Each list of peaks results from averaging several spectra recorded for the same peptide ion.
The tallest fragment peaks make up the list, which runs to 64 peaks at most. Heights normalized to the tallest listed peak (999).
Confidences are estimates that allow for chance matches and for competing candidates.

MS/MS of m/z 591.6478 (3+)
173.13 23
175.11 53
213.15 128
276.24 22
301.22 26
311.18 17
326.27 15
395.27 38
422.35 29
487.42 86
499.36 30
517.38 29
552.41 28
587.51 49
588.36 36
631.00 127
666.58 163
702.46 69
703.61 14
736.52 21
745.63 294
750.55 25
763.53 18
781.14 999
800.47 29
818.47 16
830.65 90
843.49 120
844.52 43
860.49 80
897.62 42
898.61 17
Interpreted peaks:
mz,ion
175.11,y1
213.15,b2
276.24,y4++
395.27,y3
487.42,y8++
587.51,y10++
631.00,y11++
666.58,y12++
736.52,y14-H2O++
745.63,y14++
763.53,y6
781.14,y15++
800.47,b9
830.65,y16++
843.49,y7-NH3
844.52,y7-NH3 isotope
860.49,y7
Peptide call: LVASAASAEIPPDRYGR - almost certain
Elemental formula: C77H125N23O25
Explained intensity: 85%
Backbone bonds with an ion: 12 of 16
Residues whose order the peaks leave open: S4-A5, A8-E9, P12-D13, Y15-G16

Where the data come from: Biological source: Zea mays. Method used for fragmentation: HCD. Fragments were measured at unit resolution, so match them within 0.5 m/z.